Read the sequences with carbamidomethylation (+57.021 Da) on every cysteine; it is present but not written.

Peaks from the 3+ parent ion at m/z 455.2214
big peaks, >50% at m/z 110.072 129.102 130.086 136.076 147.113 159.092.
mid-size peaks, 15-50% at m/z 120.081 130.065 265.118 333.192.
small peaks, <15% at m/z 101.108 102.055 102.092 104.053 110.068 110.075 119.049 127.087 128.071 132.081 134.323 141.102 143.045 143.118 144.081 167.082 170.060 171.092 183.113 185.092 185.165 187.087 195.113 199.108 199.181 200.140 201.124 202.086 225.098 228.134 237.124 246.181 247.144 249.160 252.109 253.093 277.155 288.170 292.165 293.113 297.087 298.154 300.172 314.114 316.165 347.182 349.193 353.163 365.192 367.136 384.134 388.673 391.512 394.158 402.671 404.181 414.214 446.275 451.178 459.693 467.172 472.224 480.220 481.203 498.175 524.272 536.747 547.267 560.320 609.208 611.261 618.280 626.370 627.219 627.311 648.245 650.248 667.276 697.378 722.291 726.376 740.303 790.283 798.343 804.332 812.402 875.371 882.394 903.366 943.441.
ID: KYEMDHNIWK (confidence 99%)
Formula: C62H90N16O17S | Calculated mass: 1362.6391 Da | Bonds covered: 9 of 9 | Taxon: Mus musculus | Measured neutral mass: 1362.642 Da
Peaks accounted for: 129.10 y1-H2O, 136.08 Imm-Y, 110.07 Imm-H, 159.09 Imm-W, 130.09 y1-NH3, 147.11 y1, 265.12 int YE-CO, 333.19 y2, 102.06 Imm-E, 498.18 int MDHN, 451.18 b7-NH3²⁺, 293.11 int YE, 252.11 int HN, 200.14 int NI-CO, 402.67 b6²⁺, 459.69 b7²⁺, 316.17 y2-NH3, 943.44 y7, 253.09 int DH, 104.05 Imm-M, 650.25 b5-NH3, 667.28 b5, 560.32 y4, 394.16 b6-NH3²⁺, 804.33 b6, 480.22 int DHNI, 349.19 y5²⁺, 697.38 y5, 225.10 int DH-CO, 228.13 int NI, 404.18 b3-NH3, 367.14 int DHN, 414.21 int NIW, 292.17 b2, 365.19 int HNI, 446.28 y3, 812.40 y6, 472.22 y7²⁺, 618.28 y9²⁺, 384.13 int MDH, 101.11 a1, 300.17 int IW, 536.75 y8²⁺

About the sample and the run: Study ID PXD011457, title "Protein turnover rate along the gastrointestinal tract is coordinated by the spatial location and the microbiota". The sample originates from Mus musculus. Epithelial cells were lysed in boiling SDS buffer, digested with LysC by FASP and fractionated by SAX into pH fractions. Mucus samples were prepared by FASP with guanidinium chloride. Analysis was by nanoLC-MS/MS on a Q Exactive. Conditions of this sample: fraction: SAX fraction pH 3. The experiment used HCD for fragmentation.